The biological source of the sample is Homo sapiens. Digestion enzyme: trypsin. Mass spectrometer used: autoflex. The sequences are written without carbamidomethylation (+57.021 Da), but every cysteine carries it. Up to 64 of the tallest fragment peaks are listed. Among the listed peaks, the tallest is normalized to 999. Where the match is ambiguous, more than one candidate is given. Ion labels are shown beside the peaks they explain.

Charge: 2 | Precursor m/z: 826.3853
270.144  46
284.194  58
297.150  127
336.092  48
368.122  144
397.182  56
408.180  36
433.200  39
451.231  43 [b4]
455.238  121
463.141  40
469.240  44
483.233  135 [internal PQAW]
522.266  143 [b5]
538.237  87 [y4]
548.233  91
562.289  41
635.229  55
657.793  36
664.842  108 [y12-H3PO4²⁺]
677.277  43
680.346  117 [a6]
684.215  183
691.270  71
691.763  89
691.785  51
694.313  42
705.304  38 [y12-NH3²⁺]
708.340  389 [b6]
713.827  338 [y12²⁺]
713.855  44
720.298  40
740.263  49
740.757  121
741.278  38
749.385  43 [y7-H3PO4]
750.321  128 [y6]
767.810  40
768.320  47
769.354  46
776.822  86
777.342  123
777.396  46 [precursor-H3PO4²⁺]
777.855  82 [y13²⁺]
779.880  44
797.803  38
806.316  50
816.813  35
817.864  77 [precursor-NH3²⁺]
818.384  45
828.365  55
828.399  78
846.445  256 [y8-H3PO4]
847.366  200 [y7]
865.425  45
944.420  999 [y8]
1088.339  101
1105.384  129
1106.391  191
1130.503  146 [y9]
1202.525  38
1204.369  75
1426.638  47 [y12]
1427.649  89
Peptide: PQPQAWPPPDS[Phospho]PVR
Match confidence: almost certain, 99%
Next best: nothing close
Modifications: phosphorylation on S11
Formula: C72H107N20O23P
Monoisotopic mass: 1650.7556 Da
Precursor mass error: +0.3 ppm
Bonds covered: 8 of 13
Protein match: KN motif and ankyrin repeat domain-containing protein 2 (KANK2, Q63ZY3)
Location: 313-326
Protein's organism: Homo sapiens
Order taken from the database: P3-Q4, P9-D10, S11-R14